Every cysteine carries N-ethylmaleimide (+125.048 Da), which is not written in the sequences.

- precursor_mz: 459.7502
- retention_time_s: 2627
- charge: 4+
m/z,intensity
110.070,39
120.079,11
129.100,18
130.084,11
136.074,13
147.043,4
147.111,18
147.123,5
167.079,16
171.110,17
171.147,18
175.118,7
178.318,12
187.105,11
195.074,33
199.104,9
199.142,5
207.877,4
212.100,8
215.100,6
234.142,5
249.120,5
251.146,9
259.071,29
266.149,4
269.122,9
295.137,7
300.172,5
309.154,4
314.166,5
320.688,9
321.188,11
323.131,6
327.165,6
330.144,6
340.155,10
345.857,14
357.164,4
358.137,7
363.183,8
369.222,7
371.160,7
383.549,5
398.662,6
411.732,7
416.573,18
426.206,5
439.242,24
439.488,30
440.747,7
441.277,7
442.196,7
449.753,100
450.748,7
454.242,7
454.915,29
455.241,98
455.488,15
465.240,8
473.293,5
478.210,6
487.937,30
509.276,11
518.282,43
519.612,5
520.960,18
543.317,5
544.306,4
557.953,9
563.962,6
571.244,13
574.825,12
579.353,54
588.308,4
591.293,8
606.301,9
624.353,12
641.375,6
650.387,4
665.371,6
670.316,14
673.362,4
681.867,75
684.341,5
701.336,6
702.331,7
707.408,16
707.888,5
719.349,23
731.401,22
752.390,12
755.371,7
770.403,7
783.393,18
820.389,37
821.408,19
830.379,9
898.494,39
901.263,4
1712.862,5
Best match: QM(ox)VVDVLHPTRPNVSK
Probability: 99%
Elemental formula: C79H134N24O24S; Calculated mass: 1834.9724 Da; Backbone bonds with an ion: 11 of 15; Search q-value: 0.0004
Peak labels: 147.11 = y1 | 234.14 = y2 | 544.31 = y5 | 898.49 = y8 | 449.75 = y8 2+ | 300.17 = y8 3+ | 518.28 = y9 2+ | 345.86 = y9 3+ | 574.83 = y10 2+ | 383.55 = y10 3+ | 624.35 = y11 2+ | 416.57 = y11 3+ | 681.87 = y12 2+ | 454.92 = y12 3+ | 731.40 = y13 2+ | 487.94 = y13 3+ | 520.96 = y14 3+ | 752.39 = b13 2+ | 563.96 = b15 3+ | 129.10 = y1-H2O | 130.08 = y1-NH3 | 440.75 = y8-H2O 2+ | 509.28 = y9-H2O 2+ | 673.36 = y12-NH3 2+ | 212.10 = b2-CH4SO | 259.07 = b2-NH3 | 358.14 = b3-NH3 | 571.24 = b5-H2O | 670.32 = b6-H2O | 783.39 = b7-H2O | 455.24 = precursor-H2O 4+ | 455.49 = precursor-NH3 4+ | 171.11 = int PT-CO | 171.15 = int VV-CO | 187.11 = int VS | 199.10 = int PT | 199.14 = int VV | 215.10 = int VD | 251.15 = int LH | 314.17 = int VVD | 465.24 = int DVLH | 110.07 = H immonium

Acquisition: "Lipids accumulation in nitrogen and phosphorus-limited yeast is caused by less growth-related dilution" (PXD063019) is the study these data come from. Species in the dataset: Yarrowia lipolytica and Rhodotorula toruloides. Sample details: strain: IFO0880; material: cells; method: label-free data-dependent acquisition, Orbitrap Fusion Lumos. Proteins were cut into peptides with trypsin. Tandem mass spectra were obtained by HCD.